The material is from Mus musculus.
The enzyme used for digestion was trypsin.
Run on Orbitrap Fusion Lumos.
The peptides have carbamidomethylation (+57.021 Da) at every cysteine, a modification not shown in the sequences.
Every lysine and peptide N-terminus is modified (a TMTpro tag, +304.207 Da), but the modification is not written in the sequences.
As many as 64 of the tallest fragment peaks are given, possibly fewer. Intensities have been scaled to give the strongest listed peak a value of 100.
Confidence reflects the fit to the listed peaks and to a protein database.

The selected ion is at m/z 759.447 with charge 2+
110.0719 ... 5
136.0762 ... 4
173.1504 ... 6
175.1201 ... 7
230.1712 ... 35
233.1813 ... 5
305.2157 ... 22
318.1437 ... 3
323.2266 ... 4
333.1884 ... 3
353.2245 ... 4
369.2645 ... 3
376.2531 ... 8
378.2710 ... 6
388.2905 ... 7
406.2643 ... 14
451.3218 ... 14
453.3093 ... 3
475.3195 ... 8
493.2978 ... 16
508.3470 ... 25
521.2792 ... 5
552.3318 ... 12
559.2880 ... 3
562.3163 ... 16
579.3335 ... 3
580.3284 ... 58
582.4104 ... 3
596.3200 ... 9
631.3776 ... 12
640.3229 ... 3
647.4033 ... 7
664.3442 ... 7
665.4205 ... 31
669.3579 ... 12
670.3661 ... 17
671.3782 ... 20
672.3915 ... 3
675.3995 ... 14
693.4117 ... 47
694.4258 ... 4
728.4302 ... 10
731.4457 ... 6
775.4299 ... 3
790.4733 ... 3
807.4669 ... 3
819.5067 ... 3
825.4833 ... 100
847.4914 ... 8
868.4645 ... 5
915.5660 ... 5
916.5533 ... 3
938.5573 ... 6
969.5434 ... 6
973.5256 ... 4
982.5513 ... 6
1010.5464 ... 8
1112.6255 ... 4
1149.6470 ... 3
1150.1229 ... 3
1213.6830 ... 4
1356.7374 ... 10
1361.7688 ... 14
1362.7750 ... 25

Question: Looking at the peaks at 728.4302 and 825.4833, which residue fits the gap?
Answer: The gap comes to 97.0531. The residue that fits is proline (P), residue mass 97.0528.

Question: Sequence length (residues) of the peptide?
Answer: It contains 9 residues.

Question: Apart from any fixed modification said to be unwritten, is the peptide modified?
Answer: No, none to report.

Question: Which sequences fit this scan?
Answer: TSSLPGYGK (confidence 99%)

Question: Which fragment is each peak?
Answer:
- 136.0762: Y immonium
- 305.2157: tag ion
- 318.1437: internal PGY
- 378.2710: a1
- 406.2643: b1
- 451.3218: y1
- 493.2978: b2
- 508.3470: y2
- 552.3318: a3
- 562.3163: b3-H2O
- 580.3284: b3
- 665.4205: a4
- 675.3995: b4-H2O
- 693.4117: b4
- 728.4302: y4
- 790.4733: b5
- 825.4833: y5
- 847.4914: b6
- 938.5573: y6
- 982.5513: a7
- 1010.5464: b7
- 1112.6255: y8

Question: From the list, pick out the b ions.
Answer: b1, b2, b3, b4, b5, b6 and b7.

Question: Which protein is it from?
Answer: Actin-binding LIM protein 1 (Ablim1, Q8K4G5), residues 736 to 744.

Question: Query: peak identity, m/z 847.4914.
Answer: m/z 847.4914 is assigned as b6, that is, the first 6 residues (TSSLPG), charge 1+.

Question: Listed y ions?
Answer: y1, y2, y4, y5, y6 and y8.